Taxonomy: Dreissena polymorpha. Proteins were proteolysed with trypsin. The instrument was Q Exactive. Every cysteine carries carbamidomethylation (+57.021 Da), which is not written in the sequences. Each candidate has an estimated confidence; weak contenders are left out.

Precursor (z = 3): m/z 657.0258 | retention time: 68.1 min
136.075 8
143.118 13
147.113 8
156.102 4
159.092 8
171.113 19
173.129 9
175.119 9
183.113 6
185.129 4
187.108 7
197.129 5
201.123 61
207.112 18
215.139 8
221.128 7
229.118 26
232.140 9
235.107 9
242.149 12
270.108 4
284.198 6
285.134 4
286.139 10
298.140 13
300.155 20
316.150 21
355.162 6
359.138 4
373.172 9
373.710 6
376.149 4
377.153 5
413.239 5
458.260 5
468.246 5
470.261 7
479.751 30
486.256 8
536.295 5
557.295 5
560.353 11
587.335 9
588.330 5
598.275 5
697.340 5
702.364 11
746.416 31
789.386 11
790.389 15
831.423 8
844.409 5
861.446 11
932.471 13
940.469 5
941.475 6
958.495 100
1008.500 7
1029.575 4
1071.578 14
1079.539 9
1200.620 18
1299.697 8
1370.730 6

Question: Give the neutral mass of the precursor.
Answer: Mass (neutral) 1968.056 Da, computed as (m/z − 1.00728) × 3.

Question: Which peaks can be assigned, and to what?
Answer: LG-CO internal 143.118, LG internal 171.113, a2 173.129, y1 175.119, b2-H2O 183.113, LA internal 185.129, b2 201.123, DL internal 229.118, y2 232.140, GLA internal 242.149, PDG internal 270.108, LGL internal 284.198, DLG internal 286.139, b3-H2O 298.140, AVE internal 300.155, b3 316.150, SDLG internal 373.172, y7^2 373.710, LAVE internal 413.239, a5 458.260, b5-H2O 468.246, y9^2 479.751, b5 486.256, y10^2 536.295, y5 560.353, y7 746.416, y8-NH3 844.409, y8 861.446, y9-NH3 941.475, y9 958.495, y10 1071.578, y11 1200.620, y12 1299.697, y13 1370.730

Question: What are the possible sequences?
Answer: ISDLGLAVEIPDGESIKGR (99%)

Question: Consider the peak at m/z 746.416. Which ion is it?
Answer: The m/z 746.416 peak is y7, meaning the last 7 residues (GESIKGR), charge 1+.

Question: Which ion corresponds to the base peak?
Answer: It is y9 at m/z 958.495: the last 9 residues (PDGESIKGR), charge 1+.